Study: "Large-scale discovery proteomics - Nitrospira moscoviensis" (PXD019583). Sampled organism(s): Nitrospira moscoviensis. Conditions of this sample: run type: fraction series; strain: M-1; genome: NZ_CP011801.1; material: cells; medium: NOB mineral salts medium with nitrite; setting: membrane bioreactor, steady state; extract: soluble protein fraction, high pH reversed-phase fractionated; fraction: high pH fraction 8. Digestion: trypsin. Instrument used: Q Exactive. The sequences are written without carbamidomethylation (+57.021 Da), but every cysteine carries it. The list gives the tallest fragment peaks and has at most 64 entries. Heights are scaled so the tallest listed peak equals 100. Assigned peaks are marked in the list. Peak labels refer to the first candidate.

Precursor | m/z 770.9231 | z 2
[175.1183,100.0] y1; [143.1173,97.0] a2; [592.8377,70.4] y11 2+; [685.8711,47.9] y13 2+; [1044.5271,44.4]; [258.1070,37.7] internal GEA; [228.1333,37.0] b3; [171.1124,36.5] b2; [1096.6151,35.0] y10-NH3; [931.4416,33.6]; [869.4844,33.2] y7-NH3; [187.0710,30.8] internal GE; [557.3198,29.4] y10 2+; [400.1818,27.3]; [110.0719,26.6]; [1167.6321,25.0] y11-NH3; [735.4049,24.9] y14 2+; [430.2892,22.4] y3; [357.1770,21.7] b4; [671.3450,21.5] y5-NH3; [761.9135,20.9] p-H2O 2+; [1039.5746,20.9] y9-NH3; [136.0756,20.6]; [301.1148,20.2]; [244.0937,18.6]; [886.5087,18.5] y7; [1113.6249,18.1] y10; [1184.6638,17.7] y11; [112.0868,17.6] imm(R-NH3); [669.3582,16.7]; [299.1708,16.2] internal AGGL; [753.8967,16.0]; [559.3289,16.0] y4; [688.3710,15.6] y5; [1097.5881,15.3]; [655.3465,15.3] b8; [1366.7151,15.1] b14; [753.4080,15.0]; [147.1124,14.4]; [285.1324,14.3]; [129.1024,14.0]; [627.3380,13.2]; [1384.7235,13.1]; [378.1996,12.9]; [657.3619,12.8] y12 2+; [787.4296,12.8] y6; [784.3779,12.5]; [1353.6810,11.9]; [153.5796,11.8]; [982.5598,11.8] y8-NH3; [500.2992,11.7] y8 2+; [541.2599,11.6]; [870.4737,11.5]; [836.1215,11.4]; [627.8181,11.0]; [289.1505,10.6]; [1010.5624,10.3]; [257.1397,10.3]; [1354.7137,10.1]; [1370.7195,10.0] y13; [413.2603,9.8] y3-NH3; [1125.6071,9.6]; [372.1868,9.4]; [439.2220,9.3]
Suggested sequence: AVGEAGGLVVEEVRR (confidence 0.99)
Mods: none
Molecular formula: C65H113N21O22
Calculated mass: 1539.8369 Da
Share of listed intensity explained: 66%
Bonds covered: 12 of 14
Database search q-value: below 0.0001
From protein: K(+)-insensitive pyrophosphate-energized proton pump (hppA, A0A0K2GGC2)
Organism: Nitrospira moscoviensis
Neutral mass: 1539.832 Da
Residues the ladder does not order: V13-R14
Further peaks fit a co-eluting peptide: VGDQVLFDKYSGSK (2+), giving 147.1124 -> y1, 378.1996 -> y4, 400.1818 -> b4, 541.2599 -> y5, 669.3582 -> y6, 784.3779 -> y7, 1044.5271 -> y9